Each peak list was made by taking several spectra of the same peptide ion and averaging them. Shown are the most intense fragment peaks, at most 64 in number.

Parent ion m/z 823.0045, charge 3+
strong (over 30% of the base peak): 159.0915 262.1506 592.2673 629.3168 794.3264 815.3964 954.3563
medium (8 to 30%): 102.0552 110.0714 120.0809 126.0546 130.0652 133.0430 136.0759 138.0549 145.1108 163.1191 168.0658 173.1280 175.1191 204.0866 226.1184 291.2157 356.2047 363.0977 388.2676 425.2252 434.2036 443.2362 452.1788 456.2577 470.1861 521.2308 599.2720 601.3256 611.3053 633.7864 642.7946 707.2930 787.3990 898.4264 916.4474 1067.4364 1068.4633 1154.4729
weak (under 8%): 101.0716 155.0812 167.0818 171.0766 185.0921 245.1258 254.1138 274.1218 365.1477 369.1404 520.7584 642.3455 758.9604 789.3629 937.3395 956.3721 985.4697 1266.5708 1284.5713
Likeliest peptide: [+144.1021]-GPGSWWTS[+79.9663]TESLC[+57.0215]SDASGDSR
Estimated confidence: moderate
Alternative assignments: [+144.1021]-GPGSWWTST[+79.9663]ESLC[+57.0215]SDASGDSR [very low]
These differ only in where the modification sits.
Taxon: Mus musculus
Annotated peaks under the best match:
- 102.0552: imm. E
- 133.0430: imm. C(cam)
- 145.1108: tag ion
- 155.0812: int. PG
- 159.0915: imm. W
- 175.1191: y1+
- 245.1258: y2-NH3+
- 262.1506: y2+
- 274.1218: int. SW
- 356.2047: b3+
- 363.0977: int. C[+57.0215]SD
- 425.2252: b4-H2O+
- 434.2036: y4+
- 443.2362: b4+
- 521.2308: y5+
- 592.2673: y6+
- 601.3256: a5+
- 611.3053: b5-H2O+
- 629.3168: b5+
- 707.2930: y7+
- 787.3990: a6+
- 794.3264: y8+
- 815.3964: b6+
- 898.4264: b7-H2O+
- 916.4474: b7+
- 954.3563: y9+
- 985.4697: b8-H3PO4+
- 1067.4364: y10+
- 1154.4729: y11+

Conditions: This sample is of Mus musculus origin. The data were collected using HCD fragmentation.